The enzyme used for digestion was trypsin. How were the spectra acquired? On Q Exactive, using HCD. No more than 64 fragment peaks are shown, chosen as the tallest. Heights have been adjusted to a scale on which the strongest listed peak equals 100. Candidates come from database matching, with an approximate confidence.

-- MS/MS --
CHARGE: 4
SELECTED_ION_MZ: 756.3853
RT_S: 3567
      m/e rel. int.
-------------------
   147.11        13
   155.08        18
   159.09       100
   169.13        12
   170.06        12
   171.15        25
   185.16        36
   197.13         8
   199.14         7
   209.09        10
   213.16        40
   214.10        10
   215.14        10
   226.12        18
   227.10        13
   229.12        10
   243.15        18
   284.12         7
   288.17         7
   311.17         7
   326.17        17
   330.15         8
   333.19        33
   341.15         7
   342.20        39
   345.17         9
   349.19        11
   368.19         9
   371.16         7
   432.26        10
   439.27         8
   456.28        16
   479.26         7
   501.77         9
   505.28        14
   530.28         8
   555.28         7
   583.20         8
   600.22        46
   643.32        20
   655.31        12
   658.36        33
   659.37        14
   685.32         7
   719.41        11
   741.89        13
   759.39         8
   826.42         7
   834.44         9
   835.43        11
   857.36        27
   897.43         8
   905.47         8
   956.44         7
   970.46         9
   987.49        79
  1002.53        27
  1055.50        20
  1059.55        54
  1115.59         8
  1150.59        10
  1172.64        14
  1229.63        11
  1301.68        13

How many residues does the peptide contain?
26 amino acid residues.

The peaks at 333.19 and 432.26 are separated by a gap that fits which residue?
The gap equals 99.07 and corresponds to valine (V), which has a residue mass of 99.07.

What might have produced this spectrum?
VVKEPGSENDIWWGPVNKPMTPEVWK
Probability correct: 99%

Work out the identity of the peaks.
147.11 [y1], 159.09 [immonium W], 171.15 [a2], 199.14 [b2], 284.12 [int(EPG)], 311.17 [int(PVN)], 326.17 [int(PEV)], 330.15 [int(PMT)], 333.19 [y2], 368.19 [int(GPVN)], 371.16 [int(EPGS)], 432.26 [y3], 439.27 [int(PVNK)], 456.28 [b4], 600.22 [int(PGSEND)], 655.31 [int(PMTPEV)], 658.36 [y5], 741.89 [y13^2], 759.39 [y6], 826.42 [b8], 897.43 [b16^2], 970.46 [y8-NH3], 987.49 [y8], 1055.50 [b10], 1115.59 [y9], 1150.59 [b11-H2O], 1229.63 [y10]

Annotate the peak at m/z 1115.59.
Ion y9 is the peak at m/z 1115.59: the last 9 residues (KPMTPEVWK), charge 1+.